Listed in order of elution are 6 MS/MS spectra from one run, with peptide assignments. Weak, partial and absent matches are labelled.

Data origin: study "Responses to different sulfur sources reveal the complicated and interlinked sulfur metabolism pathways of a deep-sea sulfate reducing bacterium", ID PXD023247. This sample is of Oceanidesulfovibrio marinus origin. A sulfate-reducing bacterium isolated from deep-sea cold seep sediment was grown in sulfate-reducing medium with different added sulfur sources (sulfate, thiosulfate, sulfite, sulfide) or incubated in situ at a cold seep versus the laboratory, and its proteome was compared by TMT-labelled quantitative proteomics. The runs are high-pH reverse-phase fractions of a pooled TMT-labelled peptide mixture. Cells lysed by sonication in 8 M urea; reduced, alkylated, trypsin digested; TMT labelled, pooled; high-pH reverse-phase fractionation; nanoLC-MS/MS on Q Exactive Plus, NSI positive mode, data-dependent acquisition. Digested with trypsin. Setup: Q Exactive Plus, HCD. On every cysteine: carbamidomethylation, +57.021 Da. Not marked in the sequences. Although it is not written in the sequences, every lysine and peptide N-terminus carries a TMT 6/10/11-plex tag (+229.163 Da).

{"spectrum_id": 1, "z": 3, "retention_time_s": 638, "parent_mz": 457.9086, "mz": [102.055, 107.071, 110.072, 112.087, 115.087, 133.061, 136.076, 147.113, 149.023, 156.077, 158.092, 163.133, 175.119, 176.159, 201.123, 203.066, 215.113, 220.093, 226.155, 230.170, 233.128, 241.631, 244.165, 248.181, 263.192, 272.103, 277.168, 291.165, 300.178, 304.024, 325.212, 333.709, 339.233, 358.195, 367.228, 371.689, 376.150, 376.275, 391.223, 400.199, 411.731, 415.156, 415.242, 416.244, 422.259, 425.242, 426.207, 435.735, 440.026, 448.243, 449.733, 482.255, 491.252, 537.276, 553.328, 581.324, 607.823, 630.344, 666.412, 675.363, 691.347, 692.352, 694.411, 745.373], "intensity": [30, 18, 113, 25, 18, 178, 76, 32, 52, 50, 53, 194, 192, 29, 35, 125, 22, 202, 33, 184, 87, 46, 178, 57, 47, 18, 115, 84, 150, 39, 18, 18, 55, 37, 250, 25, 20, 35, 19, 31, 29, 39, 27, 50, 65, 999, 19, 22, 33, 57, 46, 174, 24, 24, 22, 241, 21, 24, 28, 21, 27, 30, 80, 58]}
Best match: unknown
Neutral mass: 1370.704 Da

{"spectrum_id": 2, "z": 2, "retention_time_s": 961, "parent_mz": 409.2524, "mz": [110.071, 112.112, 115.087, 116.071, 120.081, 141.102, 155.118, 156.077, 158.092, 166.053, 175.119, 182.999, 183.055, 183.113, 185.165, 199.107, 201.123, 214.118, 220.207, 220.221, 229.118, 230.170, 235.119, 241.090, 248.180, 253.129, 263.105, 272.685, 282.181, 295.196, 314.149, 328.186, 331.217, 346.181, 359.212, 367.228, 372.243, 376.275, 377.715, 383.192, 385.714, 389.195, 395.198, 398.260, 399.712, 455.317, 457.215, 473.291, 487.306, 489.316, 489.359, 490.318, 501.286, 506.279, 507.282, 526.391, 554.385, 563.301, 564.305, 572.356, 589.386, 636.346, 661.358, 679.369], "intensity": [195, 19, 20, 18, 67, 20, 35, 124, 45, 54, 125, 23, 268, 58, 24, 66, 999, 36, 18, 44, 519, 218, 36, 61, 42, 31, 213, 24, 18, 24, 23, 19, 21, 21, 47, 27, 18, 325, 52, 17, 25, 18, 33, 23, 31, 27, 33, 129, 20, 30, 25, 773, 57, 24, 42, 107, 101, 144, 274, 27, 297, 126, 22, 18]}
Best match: unassigned
Neutral mass: 816.490 Da

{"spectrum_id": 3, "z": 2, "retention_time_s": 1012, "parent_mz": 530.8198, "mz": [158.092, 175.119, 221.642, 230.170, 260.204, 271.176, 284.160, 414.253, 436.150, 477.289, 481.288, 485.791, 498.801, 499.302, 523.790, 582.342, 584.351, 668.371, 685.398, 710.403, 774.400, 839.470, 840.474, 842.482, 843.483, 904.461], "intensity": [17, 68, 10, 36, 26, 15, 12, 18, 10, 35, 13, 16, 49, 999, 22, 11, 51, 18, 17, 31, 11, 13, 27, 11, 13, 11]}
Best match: QSLIQSR, 35%
Neutral mass: 1059.625 Da
Assignments:
175.119,y1+ +R
158.092,y1-NH3+
685.398,y6-H2O+
230.170,cleaved tag

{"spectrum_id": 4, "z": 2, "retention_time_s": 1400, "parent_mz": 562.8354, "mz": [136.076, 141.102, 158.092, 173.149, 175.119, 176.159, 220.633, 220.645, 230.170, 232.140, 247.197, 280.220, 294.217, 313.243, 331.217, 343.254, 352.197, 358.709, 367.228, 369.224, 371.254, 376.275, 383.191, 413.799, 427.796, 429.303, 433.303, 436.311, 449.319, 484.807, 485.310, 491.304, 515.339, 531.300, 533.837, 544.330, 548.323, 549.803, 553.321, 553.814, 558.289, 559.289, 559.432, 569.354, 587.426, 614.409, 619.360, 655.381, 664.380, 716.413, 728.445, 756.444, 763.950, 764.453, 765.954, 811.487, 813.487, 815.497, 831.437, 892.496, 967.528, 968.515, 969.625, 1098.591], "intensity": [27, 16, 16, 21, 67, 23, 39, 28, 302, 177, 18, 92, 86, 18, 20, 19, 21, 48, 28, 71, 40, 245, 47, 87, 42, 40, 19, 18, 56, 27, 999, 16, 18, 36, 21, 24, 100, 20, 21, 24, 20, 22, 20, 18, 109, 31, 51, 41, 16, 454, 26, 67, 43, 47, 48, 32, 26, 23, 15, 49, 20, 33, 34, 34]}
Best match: no reliable match
Neutral mass: 1123.656 Da

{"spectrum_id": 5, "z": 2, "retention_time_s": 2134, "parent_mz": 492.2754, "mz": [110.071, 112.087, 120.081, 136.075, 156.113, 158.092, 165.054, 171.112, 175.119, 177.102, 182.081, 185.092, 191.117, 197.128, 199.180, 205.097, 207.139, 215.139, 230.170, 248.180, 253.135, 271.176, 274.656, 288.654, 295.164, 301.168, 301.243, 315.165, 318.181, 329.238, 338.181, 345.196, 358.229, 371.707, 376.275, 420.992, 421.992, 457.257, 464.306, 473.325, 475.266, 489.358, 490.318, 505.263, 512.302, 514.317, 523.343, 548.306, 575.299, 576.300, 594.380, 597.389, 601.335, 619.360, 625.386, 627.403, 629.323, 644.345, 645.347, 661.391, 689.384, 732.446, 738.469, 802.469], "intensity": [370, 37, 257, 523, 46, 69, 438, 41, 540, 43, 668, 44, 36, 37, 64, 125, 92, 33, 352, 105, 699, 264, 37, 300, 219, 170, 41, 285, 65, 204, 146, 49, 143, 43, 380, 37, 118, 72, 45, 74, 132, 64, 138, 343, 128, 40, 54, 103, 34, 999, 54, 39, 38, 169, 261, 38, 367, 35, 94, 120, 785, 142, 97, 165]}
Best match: unidentified
Neutral mass: 982.536 Da

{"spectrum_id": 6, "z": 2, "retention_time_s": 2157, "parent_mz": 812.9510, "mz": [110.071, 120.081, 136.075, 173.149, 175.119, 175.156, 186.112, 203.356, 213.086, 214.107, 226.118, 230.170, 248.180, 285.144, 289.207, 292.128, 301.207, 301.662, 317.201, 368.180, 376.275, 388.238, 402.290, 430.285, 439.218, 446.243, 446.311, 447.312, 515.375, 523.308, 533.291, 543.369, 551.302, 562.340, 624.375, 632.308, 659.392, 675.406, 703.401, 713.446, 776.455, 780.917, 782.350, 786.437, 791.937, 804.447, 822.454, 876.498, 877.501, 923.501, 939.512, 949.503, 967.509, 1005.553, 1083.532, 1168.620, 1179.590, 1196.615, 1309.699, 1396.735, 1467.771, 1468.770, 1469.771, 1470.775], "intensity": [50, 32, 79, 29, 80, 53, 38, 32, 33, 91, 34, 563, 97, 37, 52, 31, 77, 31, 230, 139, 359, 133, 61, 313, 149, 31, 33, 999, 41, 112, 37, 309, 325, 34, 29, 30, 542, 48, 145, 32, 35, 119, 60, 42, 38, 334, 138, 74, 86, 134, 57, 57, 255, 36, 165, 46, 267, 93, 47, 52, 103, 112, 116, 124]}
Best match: unassigned
Neutral mass: 1623.887 Da